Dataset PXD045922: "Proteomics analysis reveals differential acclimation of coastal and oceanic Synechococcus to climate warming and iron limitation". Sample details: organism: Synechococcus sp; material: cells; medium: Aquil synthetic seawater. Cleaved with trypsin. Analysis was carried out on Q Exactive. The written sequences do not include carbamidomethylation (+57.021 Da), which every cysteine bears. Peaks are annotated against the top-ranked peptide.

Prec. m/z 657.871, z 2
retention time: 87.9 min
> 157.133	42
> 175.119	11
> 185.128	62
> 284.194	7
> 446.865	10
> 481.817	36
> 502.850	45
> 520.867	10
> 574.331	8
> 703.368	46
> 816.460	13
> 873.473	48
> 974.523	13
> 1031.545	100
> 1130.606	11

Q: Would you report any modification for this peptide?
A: Negative.

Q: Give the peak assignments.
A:
ion	m/z
y1	175.119
y5	574.331
y6	703.368
y7	816.460
y8	873.473
y9	974.523
y10	1031.545
y11	1130.606
b2	185.128
b3	284.194
a2	157.133

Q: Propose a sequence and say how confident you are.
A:
1. ALVGTGLETQVAR	99%

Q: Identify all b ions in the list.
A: b2 and b3.

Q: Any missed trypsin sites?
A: No, none.

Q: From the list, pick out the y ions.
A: y1, y5, y6, y7, y8, y9, y10 and y11.

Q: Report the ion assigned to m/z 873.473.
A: m/z 873.473 is assigned as y8, that is, the last 8 residues (GLETQVAR), charge 1+.